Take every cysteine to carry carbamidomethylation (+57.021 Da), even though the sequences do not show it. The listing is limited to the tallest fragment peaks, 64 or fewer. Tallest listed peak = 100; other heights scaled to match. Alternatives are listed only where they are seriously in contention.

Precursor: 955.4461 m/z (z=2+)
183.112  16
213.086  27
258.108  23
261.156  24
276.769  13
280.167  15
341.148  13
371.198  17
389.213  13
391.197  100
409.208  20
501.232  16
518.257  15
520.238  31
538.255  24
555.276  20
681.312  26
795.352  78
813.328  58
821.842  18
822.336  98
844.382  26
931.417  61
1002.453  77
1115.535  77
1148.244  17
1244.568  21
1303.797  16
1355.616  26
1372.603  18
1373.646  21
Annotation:
internal EQ	258.108
y2	261.156
a3	280.167
y3	389.213
b4-H2O	391.197
b4	409.208
y4-NH3	501.232
y4	518.257
b5-H2O	520.238
b5	538.255
internal PVTEQ	555.276
y5	681.312
b7	795.352
y6	844.382
y7	931.417
y8	1002.453
y9	1115.535
y10	1244.568
y11-NH3	1355.616
Top candidate: [-17.0265]-QPVTEQEIASYYEQNK (99%)
Modified residues: cyclisation to pyroglutamate on the N-terminus; Calculated monoisotopic mass: 1908.8741 Da; Bond coverage: 11 of 15; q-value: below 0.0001; Stretches of unproven order: Q1-T4, N15-K16

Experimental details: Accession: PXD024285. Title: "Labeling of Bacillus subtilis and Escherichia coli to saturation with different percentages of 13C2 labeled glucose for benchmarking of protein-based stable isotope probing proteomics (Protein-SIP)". Organisms in this study: Escherichia coli and Bacillus subtilis subsp. subtilis 6051-HGW. The sample: strain: K12; material: cells; medium: M9 minimal medium with glucose; treatment: glucose-2-13C labeling; dose: 0% 13C2 glucose (natural abundance). Digestion enzyme: trypsin. The measurements used Q Exactive Plus as the mass spectrometer and HCD for fragmentation.